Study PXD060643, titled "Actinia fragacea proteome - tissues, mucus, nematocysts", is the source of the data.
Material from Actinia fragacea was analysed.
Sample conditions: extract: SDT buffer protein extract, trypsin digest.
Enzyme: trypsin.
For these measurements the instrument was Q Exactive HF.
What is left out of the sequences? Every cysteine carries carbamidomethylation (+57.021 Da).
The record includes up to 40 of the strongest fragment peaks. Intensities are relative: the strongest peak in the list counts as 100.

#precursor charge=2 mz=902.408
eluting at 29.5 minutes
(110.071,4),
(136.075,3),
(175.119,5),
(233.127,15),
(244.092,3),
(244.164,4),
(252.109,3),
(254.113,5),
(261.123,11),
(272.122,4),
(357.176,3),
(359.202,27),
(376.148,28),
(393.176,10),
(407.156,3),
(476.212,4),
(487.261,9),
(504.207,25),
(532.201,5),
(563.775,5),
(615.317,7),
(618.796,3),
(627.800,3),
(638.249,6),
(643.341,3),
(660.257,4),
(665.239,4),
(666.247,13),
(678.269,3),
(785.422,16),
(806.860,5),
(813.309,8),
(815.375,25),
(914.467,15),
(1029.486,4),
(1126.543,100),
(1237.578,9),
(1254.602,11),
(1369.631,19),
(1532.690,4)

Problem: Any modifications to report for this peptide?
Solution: None to report.

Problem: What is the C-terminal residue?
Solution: Arginine [R].

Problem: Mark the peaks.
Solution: 136.075 imm(Y) | 175.119 y(1)+ | 233.127 int(PY-CO) | 244.092 int(DQ) | 254.113 b(3)-H2O+ | 261.123 int(PY) | 272.122 b(3)+ | 359.202 y(3)+ | 376.148 int(PYD) | 407.156 int(YDQ) | 487.261 y(4)+ | 504.207 int(PYDQ) | 532.201 b(5)-H2O+ | 563.775 y(10)++ | 615.317 y(5)+ | 618.796 y(11)-H2O++ | 627.800 y(11)++ | 660.257 b(6)-H2O+ | 678.269 b(6)+ | 785.422 y(7)+ | 806.860 y(14)-NH3++ | 815.375 y(14)++ | 914.467 y(8)+ | 1029.486 y(9)+ | 1126.543 y(10)+ | 1237.578 y(11)-NH3+ | 1254.602 y(11)+ | 1369.631 y(12)+ | 1532.690 y(13)+

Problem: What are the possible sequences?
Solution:
1) SSPYDQPDEGLQQPSR: 99%

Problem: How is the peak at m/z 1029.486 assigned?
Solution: The ion y(9)+ accounts for m/z 1029.486: the last 9 residues (DEGLQQPSR), charge 1+.

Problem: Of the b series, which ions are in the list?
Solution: b3 and b6.

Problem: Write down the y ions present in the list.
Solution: y1, y3, y4, y5, y7, y8, y9, y10, y11, y12, y13 and y14.